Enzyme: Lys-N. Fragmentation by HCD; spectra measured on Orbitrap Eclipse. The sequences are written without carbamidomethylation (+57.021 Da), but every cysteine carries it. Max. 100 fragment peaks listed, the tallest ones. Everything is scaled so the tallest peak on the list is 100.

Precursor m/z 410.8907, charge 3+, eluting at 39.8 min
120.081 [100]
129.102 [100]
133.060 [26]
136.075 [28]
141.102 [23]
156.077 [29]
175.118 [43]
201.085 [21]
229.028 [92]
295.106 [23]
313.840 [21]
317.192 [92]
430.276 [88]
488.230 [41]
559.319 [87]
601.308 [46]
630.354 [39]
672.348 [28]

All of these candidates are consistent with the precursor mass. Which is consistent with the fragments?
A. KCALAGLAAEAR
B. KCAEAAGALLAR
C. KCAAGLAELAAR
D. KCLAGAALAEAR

Answer: C
For the b and y ions, the match counts are 3 for A, 1 for B, 8 for C and 5 for D.

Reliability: secure
Annotation: 175.118 y1 | 201.085 internal AE | 317.192 y3 | 430.276 y4 | 488.230 b5 | 559.319 y5 | 601.308 b6 | 630.354 y6 | 672.348 b7